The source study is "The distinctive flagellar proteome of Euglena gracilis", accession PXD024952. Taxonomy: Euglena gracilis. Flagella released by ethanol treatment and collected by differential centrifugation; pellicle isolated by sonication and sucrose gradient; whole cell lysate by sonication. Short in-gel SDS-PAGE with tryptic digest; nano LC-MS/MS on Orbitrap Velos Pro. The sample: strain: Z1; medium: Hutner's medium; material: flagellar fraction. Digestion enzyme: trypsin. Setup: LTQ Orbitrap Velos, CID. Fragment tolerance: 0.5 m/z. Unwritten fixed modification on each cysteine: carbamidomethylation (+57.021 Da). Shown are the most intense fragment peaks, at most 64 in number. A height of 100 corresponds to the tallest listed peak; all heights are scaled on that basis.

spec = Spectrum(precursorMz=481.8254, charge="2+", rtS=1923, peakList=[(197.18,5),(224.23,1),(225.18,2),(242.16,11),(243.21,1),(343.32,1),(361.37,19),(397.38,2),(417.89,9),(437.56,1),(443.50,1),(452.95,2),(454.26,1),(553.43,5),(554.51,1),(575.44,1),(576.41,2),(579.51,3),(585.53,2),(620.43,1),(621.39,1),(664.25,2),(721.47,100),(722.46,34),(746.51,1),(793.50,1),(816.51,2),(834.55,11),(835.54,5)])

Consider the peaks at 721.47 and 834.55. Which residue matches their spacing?
The difference is 113.08, which corresponds to leucine or isoleucine (L/I), residue mass 113.08.

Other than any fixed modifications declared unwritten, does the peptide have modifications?
No.

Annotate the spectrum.
y5 at 553.43; y7 at 721.47; y7²⁺ at 361.37; y8 at 834.55; y8²⁺ at 417.89; b2 at 242.16; b6 at 620.43; y5 M+1 at 554.51; y7 M+1 at 722.46; y8 M+1 at 835.54

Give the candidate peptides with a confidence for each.
  KIPAPIPVK: 99%

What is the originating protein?
cAMP-dependent protein kinase catalytic subunit (EPK2, Q9SXP9), residues 288 to 296.

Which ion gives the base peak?
Identity of m/z 721.47: y7 - the last 7 residues (PAPIPVK), charge 1+.

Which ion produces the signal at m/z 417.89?
The ion at m/z 417.89 is y8²⁺, corresponding to the last 8 residues (IPAPIPVK), charge 2+.

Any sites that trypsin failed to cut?
1, located after K1.